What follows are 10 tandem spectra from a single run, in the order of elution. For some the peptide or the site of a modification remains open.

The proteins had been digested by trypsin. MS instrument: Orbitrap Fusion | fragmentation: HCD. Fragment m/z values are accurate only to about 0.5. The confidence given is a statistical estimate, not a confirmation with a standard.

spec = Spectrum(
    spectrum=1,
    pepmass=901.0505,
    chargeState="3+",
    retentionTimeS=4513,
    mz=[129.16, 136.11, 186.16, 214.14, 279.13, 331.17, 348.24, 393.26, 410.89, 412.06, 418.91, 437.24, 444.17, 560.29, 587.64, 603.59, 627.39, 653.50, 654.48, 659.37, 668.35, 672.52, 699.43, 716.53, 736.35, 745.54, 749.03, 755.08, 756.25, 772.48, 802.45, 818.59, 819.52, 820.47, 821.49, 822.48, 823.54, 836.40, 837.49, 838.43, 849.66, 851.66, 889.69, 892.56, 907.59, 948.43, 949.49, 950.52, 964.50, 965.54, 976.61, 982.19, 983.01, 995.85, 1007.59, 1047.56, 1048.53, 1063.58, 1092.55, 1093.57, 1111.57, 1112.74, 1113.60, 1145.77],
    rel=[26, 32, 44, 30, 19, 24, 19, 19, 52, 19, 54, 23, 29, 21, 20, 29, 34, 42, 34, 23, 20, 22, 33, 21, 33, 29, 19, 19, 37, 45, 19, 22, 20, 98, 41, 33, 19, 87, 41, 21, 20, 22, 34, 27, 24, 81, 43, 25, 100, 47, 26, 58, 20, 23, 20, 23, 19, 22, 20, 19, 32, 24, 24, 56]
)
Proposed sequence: NVGSFDNNDENVGSGMVGAPACGDVM[+15.9949]K picked at isotope +1 90%
Annotated peaks: 129.16: y1-18 | 186.16: a2 | 214.14: b2 | 393.26: y3 | 418.91: y8^2+ | 668.35: y6 | 836.40: y8 | 837.49: y8 M+1 | 907.59: y9 | 964.50: y10 | 965.54: y10 M+1 | 1063.58: y11 | 1092.55: b10 | 1145.77: b24-18^2+

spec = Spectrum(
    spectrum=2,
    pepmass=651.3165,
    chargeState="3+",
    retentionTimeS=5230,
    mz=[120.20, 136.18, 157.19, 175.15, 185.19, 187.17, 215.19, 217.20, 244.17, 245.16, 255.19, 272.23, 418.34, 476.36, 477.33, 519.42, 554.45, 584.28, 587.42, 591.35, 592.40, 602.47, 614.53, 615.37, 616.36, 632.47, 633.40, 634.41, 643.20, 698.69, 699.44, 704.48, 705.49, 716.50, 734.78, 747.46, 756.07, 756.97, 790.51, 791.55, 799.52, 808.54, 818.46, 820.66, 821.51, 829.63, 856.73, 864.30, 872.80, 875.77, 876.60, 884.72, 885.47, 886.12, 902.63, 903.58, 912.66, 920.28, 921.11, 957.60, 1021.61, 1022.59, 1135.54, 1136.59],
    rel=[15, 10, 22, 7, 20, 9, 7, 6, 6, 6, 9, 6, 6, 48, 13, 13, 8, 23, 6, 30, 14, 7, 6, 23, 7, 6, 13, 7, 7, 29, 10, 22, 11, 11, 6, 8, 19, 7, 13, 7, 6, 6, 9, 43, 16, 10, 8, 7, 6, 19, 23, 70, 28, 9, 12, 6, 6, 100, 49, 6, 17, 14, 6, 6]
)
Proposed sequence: IAQEDCRN[+0.9840]GFLLDGFPR 40%
Annotated peaks: 120.20: immonium F | 157.19: a2 or y1-18 | 175.15: y1 | 185.19: b2 | 255.19: y2-17 | 272.23: y2 | 476.36: y4 | 477.33: y4 M+1 | 591.35: y5 | 592.40: y5 M+1 | 643.20: b6-17 | 698.69: y12^2+ | 704.48: y6 | 705.49: y6 M+1 | 756.07: y13^2+ | 799.52: y7-18 | 820.66: y14^2+ | 884.72: y15^2+ | 920.28: y16^2+ | 1021.61: y9 | 1022.59: y9 M+1 | 1135.54: b10

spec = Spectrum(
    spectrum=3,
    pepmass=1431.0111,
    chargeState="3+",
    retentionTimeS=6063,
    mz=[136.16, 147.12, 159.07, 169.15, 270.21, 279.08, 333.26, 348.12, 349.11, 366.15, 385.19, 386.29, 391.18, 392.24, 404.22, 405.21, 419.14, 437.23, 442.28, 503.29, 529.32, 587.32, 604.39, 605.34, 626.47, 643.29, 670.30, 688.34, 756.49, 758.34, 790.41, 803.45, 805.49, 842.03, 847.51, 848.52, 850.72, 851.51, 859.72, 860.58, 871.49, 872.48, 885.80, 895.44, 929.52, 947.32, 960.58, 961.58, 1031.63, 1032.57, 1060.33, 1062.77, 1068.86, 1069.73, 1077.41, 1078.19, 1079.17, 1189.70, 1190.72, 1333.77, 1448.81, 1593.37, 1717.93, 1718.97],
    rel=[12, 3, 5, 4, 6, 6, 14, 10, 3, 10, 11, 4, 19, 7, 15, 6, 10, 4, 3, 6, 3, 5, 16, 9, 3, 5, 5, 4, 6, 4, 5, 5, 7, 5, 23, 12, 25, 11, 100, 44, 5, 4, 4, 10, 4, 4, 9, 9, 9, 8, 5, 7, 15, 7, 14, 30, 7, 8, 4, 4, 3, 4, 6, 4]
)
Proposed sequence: VIDHYENPRNVGSFDNNDENVGSGMVGAPACGDVMKLQIK picked at isotope +1 45%
Annotated peaks: 136.16: immonium Y | 147.12: y1 | 437.23: a4 | 859.72: y7 | 860.58: y7 M+1 | 871.49: b7 | 929.52: b16^2+ | 1031.63: y9 | 1032.57: y9 M+1 | 1448.81: y28^2+ | 1717.93: y17 | 1718.97: y17 M+1

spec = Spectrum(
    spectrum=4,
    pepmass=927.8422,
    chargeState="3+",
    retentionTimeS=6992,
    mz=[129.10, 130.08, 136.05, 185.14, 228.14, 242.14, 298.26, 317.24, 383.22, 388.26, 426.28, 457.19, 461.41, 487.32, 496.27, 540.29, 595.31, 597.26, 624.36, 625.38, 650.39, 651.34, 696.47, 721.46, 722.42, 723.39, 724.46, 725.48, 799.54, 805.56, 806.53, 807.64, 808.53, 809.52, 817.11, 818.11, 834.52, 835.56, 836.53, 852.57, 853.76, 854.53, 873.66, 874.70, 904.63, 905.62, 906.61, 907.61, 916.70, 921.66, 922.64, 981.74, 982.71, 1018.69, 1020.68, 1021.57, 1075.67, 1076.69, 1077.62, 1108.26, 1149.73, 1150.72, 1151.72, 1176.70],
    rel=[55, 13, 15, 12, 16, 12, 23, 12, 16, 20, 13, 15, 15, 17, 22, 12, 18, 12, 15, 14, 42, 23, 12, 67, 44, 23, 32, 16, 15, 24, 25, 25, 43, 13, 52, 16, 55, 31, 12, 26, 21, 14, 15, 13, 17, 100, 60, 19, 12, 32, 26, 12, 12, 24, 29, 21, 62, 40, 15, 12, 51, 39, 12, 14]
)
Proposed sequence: (+27.99)-GVLKPGVELVEPTSGNTGIALAYVAAAR 55%
Annotated peaks: 136.05: immonium Y | 185.14: b2 | 298.26: b3 | 317.24: y3 | 388.26: y4 | 426.28: b4 | 461.41: b9^2+ | 487.32: y5 | 650.39: y6 | 651.34: y6 M+1 | 721.46: y7 | 808.53: b8 | 809.52: b8 M+1 | 817.11: y17^2+ | 834.52: y8 | 835.56: y8 M+1 | 873.66: b18-18^2+ | 904.63: b9-17 | 905.62: y9 | 906.61: y9 M+1 | 921.66: b9 | 1018.69: y10 | 1020.68: b10 | 1021.57: b10 M+1 | 1075.67: y11 | 1076.69: y11 M+1 | 1149.73: b11 | 1150.72: b11 M+1 | 1176.70: y12

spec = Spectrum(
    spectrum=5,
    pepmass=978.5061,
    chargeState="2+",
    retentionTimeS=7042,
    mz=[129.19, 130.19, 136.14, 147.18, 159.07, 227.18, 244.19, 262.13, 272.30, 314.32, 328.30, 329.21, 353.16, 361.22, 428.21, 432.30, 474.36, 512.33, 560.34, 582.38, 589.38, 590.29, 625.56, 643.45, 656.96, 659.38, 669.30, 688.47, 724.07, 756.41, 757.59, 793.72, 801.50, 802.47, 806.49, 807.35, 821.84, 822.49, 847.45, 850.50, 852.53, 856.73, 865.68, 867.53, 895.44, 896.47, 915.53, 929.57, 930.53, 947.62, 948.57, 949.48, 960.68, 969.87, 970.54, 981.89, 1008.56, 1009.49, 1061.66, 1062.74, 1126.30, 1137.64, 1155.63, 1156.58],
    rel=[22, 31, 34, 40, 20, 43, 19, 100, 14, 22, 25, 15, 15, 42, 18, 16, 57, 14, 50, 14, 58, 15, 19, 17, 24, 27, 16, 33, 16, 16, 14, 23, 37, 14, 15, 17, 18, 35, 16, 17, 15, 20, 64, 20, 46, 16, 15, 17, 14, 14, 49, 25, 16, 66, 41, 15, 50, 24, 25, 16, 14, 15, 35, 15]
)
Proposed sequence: (+27.99)-VVSGGTDNHLFLVDLVDK 90%
Annotated peaks: 129.19: y1-18 | 147.18: y1 | 227.18: b2 | 244.19: y2-18 | 262.13: y2 | 314.32: b3 | 353.16: b4-18 | 361.22: y3 | 428.21: b5 | 474.36: y4 | 589.38: y5 | 590.29: y5 M+1 | 656.96: y11^2+ | 688.47: y6 | 793.72: y14^2+ | 801.50: y7 | 802.47: y7 M+1 | 865.68: y16^2+ | 895.44: b9 | 896.47: b9 M+1 | 948.57: y8 | 949.48: y8 M+1 | 969.87: precursor-18^2+ | 1008.56: b10 | 1009.49: b10 M+1 | 1061.66: y9 | 1062.74: y9 M+1 | 1137.64: b11-18 | 1155.63: b11 | 1156.58: b11 M+1

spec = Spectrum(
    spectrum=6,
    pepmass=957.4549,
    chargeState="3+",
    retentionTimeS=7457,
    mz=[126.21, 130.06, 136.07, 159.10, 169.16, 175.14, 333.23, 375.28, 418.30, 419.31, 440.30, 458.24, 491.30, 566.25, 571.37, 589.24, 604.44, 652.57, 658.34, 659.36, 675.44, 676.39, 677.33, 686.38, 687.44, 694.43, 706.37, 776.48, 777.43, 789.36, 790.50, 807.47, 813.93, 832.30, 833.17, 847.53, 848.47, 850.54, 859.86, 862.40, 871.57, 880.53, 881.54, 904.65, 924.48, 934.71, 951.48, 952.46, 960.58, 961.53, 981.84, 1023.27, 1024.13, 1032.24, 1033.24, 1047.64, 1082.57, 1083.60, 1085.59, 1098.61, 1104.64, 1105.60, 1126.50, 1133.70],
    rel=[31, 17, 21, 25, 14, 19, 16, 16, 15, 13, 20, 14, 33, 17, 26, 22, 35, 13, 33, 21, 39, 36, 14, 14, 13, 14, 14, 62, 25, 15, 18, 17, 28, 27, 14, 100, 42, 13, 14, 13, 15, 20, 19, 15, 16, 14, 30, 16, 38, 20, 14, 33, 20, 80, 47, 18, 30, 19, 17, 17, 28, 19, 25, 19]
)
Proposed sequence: EMASGLSM(+15.99)PVGFK(+27.99)NGTDGSLATAINAMR 25%; else EMASGLS(+27.99)M(+15.99)PVGFKNGTDGSLATAINAMR 10%
Annotated peaks (best match): 175.14: y1 | 458.24: b5-18 | 491.30: y4 | 571.37: b6-18 | 589.24: b6 | 604.44: y5 | 658.34: b7-18 | 675.44: y6 | 776.48: y7 | 777.43: y7 M+1 | 847.53: y8 | 848.47: y8 M+1 | 951.48: precursor-18^3+ | 960.58: y9 | 961.53: y9 M+1 | 1047.64: y10 | 1104.64: y11 | 1105.60: y11 M+1

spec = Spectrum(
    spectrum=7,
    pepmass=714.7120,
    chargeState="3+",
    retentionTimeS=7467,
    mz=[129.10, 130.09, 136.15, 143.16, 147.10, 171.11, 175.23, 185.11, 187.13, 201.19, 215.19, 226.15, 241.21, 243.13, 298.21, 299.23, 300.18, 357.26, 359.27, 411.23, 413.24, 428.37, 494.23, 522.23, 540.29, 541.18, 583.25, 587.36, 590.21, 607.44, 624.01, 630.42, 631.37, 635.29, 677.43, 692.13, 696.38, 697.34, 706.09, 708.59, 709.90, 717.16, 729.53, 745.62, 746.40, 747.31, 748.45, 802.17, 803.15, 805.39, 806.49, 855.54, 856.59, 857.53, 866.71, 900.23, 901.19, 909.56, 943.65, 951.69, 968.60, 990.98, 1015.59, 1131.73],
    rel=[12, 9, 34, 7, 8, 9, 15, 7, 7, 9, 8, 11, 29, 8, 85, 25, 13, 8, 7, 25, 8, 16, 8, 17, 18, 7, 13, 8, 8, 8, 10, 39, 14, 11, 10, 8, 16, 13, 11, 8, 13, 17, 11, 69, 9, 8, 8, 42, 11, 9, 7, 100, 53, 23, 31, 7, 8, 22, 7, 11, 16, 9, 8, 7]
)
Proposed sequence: (+27.99)-IVGLEIGADDYIPKPFNPR 85%
Annotated peaks: 136.15: immonium Y | 175.23: y1 | 241.21: b2 | 298.21: b3 | 411.23: b4 | 428.37: y7^2+ | 540.29: b5 | 541.18: b5 M+1 | 624.01: y10^2+ | 630.42: y5 | 631.37: y5 M+1 | 717.16: y12^2+ | 745.62: y13^2+ | 802.17: y14^2+ | 805.39: b15^2+ | 855.54: y7 | 856.59: y7 M+1 | 866.71: y15^2+ | 951.69: y17^2+ | 968.60: y8 | 1131.73: y9

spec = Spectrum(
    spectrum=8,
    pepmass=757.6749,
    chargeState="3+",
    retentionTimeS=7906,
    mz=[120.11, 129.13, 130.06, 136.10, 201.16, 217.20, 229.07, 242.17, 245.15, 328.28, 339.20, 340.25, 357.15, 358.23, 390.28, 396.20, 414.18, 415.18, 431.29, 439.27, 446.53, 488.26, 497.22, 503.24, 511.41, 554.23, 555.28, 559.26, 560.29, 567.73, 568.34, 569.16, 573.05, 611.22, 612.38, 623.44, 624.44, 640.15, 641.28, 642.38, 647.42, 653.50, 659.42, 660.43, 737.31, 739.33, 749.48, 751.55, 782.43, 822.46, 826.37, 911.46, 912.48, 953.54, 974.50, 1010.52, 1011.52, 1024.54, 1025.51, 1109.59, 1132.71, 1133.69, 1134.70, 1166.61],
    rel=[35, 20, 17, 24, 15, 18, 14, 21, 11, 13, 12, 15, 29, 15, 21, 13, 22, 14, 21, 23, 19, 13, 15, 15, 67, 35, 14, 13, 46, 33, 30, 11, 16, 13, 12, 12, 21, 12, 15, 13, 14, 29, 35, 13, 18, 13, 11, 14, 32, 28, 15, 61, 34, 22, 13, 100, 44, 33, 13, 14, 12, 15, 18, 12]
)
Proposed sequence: (+27.99)-VNDGPFADFNGVVEEVDYEK 85%
Annotated peaks: 120.11: immonium F | 129.13: y1-18 | 136.10: immonium Y | 242.17: b2 | 339.20: b3-18 | 357.15: b3 | 396.20: b4-18 | 414.18: b4 | 439.27: y3 | 511.41: b5 | 554.23: y4 | 555.28: y4 M+1 | 641.28: b6-17 or y11^2+ | 653.50: y5 | 782.43: y6 | 826.37: b8-18 | 911.46: y7 | 912.48: y7 M+1 | 1010.52: y8 | 1011.52: y8 M+1 | 1109.59: y9 | 1166.61: y10

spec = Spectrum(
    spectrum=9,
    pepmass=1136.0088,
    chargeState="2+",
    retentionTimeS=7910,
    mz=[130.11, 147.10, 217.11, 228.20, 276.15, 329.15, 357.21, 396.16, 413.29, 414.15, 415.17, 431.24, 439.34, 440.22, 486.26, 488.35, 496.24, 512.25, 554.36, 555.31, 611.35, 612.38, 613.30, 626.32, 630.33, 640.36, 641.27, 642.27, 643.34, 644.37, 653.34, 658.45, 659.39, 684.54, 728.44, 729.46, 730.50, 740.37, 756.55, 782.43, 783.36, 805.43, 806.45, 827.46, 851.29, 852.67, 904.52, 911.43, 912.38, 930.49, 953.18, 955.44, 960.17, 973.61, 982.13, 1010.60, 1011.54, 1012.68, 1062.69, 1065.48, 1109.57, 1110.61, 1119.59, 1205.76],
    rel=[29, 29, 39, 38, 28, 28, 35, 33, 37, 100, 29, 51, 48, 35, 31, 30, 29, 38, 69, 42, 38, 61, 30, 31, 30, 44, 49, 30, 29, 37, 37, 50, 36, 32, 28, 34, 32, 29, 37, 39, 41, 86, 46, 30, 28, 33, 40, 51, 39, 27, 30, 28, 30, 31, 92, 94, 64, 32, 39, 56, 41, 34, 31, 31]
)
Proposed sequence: (+27.99)-VNDGPFADFNGVVEEVDYEK 80%
Annotated peaks: 130.11: y1-17 | 147.10: y1 | 276.15: y2 | 329.15: a3 | 357.21: b3 | 396.16: b4-18 | 414.15: b4 | 415.17: b4 M+1 | 439.34: y3 | 554.36: y4 | 630.33: a6 | 640.36: b6-18 | 641.27: b6-17 or y11^2+ | 653.34: y5 | 658.45: b6 | 729.46: b7 | 782.43: y6 | 827.46: b8-17 | 911.43: y7 | 1010.60: y8 | 1011.54: y8 M+1 | 1109.57: y9 | 1110.61: y9 M+1

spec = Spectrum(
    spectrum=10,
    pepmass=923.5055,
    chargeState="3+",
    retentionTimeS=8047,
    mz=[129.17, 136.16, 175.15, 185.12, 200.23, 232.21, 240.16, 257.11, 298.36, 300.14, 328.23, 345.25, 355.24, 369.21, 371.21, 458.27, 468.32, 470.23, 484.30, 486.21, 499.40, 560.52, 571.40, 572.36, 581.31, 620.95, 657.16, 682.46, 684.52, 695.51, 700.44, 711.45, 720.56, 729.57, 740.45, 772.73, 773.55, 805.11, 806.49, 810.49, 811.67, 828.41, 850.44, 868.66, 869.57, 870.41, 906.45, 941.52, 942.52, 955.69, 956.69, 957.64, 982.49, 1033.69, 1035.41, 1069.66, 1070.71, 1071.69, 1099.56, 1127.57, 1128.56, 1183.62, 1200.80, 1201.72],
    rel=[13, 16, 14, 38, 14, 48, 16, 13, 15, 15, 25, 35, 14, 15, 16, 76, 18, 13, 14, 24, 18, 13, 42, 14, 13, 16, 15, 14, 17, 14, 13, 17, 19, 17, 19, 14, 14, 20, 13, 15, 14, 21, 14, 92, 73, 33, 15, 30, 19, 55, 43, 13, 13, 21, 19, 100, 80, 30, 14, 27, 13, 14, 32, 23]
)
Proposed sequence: VIDGTLTQLGELAQQMNSPSLIIIGR picked at isotope +1 80%
Annotated peaks: 175.15: y1 | 185.12: a2 | 232.21: y2 | 300.14: a3 or b6^2+ | 328.23: b3 | 345.25: y3 | 458.27: y4 | 468.32: b5-18 | 486.21: b5 | 571.40: y5 | 572.36: y5 M+1 | 581.31: b6-18 | 682.46: b7-18 | 684.52: y6 | 700.44: b7 | 711.45: b14-18^2+ | 810.49: b8-18 | 828.41: b8 | 868.66: y8 | 941.52: b9 | 942.52: b9 M+1 | 955.69: y9 | 956.69: y9 M+1 | 1033.69: b20-18^2+ | 1069.66: y10 | 1070.71: y10 M+1 | 1099.56: b21^2+ or a11 | 1127.57: b11 | 1128.56: b11 M+1 | 1200.80: y11 | 1201.72: y11 M+1